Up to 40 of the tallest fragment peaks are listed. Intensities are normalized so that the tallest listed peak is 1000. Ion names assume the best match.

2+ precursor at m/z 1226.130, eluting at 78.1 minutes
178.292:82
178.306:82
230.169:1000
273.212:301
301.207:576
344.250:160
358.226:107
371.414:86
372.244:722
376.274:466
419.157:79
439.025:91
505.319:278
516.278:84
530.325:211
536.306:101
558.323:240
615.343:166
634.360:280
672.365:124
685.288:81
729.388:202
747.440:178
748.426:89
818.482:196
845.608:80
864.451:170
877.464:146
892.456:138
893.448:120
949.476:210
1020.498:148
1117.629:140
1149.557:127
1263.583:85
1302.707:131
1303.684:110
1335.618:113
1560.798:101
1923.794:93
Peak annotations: 376.274 y(1), 505.319 y(2), 634.360 y(3), 747.440 y(4), 818.482 y(5), 1117.629 y(8), 1302.707 y(11), 301.207 b(1), 372.244 b(2), 558.323 b(3), 615.343 b(4), 672.365 b(5), 729.388 b(6), 892.456 b(7), 949.476 b(8), 1020.498 b(9), 1149.557 b(10), 1263.583 b(12), 273.212 a(1), 344.250 a(2), 530.325 a(3), 864.451 a(7), 230.169 whole tag
Peptide call: [TMT6plex]-AAWGGGYGAEGGAGLEALEEK[TMT6plex]
Conf.: very strong
Other contenders: none close
Elemental formula: C103[13C]8H169N25[15N]2O35; Theoretical neutral mass: 2450.2483 Da; Explained intensity: 79%; Bonds covered: 17 of 20; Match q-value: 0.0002; Organism: Mus musculus; Precursor neutral mass: 2450.245 Da

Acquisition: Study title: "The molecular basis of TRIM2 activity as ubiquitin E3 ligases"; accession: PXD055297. Organisms in this study: Homo sapiens and Mus musculus. Recorded for this sample: method: TMT isobaric labelling, high pH reversed-phase fractionation, nanoLC-MS/MS DDA; fraction: fraction 10. The proteins underwent trypsin digestion. Fragmentation | HCD.